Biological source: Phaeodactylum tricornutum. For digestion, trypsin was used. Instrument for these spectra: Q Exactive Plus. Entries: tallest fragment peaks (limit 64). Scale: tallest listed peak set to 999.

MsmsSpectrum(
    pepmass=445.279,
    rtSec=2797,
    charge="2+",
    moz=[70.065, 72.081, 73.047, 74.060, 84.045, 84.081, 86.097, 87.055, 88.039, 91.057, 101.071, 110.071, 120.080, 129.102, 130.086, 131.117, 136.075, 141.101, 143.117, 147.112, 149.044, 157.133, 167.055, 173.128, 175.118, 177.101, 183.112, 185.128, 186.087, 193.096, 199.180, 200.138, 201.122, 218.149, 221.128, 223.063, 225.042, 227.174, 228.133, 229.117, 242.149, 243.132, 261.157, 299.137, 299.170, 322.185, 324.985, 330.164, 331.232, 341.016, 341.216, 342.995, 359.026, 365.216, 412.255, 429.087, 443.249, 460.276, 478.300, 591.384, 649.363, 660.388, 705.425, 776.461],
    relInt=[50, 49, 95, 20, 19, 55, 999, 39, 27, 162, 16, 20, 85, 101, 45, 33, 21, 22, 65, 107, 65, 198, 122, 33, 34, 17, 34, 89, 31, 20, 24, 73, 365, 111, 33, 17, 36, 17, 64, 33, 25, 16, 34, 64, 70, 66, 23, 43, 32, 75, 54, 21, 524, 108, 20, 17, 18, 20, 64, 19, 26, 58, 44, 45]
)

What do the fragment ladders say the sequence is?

The precursor at m/z 445.279 with charge 2+ has a neutral mass of 888.543 Da.

Series: y; read from: C-terminus; start: water plus a proton (19.018):
y1 147.112: +128.094 = K
y2 218.149: +71.037 = A
y3 365.216: +147.067 = F
y4 478.300: +113.084 = L/I
y5 591.384: +113.084 = L/I
y6 705.425: +114.041 = N
y7 776.461: +71.036 = A
The last y ion falls 113.09 short of MH+, which corresponds to L/I

Here is the b series, read from the N-terminus and starting from a proton (1.007):
b2 185.128: +184.121 = a gap, perhaps A + L/I
b3 299.170: +114.042 = N
b4 412.255: +113.085 = L/I

Peptide: LANILFAK | calculated mass: 888.543 Da. Telling L from I takes more than these masses.

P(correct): 99%
Annotated peaks: 84.081 is immonium K-NH3, 86.097 is immonium L/I, 87.055 is immonium N, 120.080 is immonium F, 129.102 is y1-H2O, 130.086 is y1-NH3, 147.112 is y1, 157.133 is a2, 185.128 is b2, 186.087 is internal AN, 199.180 is internal IL-CO, 200.138 is y2-H2O, 201.122 is y2-NH3, 218.149 is y2, 227.174 is internal IL, 228.133 is internal NI, 261.157 is internal LF, 299.170 is b3, 341.216 is internal NIL, 365.216 is y3, 412.255 is b4, 478.300 is y4, 591.384 is y5, 705.425 is y6, 776.461 is y7